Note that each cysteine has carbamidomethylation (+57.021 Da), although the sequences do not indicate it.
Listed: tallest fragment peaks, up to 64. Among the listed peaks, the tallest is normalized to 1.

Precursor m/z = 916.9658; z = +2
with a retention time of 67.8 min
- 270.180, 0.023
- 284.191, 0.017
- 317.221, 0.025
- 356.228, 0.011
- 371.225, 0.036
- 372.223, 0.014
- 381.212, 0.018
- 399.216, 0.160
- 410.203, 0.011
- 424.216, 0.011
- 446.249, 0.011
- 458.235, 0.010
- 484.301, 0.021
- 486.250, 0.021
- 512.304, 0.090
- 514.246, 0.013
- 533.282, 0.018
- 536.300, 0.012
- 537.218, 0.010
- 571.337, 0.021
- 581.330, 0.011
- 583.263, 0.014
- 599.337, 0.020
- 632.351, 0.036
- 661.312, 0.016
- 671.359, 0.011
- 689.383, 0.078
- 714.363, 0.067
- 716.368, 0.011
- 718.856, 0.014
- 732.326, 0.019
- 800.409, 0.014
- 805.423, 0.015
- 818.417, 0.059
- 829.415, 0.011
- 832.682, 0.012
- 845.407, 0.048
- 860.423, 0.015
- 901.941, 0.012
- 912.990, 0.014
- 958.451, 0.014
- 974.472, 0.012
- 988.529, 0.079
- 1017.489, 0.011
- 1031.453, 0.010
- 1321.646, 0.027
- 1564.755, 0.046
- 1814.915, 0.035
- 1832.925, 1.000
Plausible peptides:
- IGVEISDMGLEGVSEGIK (confidence 99%)
PTMs: none | Chemical formula: C78H133N19O29S | Precursor mass error: -3.6 ppm | Share of listed intensity explained: 73% | Bonds covered: 10 of 17 | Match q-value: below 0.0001
Fragment assignments:
- y3, 317.22
- y6, 632.35
- y7, 689.38
- y8, 818.42
- y10, 988.53
- y13, 1321.65
- y13(2+), 661.31
- y17(2+), 860.42
- b3, 270.18
- b5, 512.30
- b6, 599.34
- b7, 714.36
- b8, 845.41
- y7-H2O, 671.36
- y8-H2O, 800.41
- y10-NH3(2+), 486.25
- b4-H2O, 381.21
- b6-H2O, 581.33
- precursor, 1832.93

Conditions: Proteins were proteolysed with trypsin.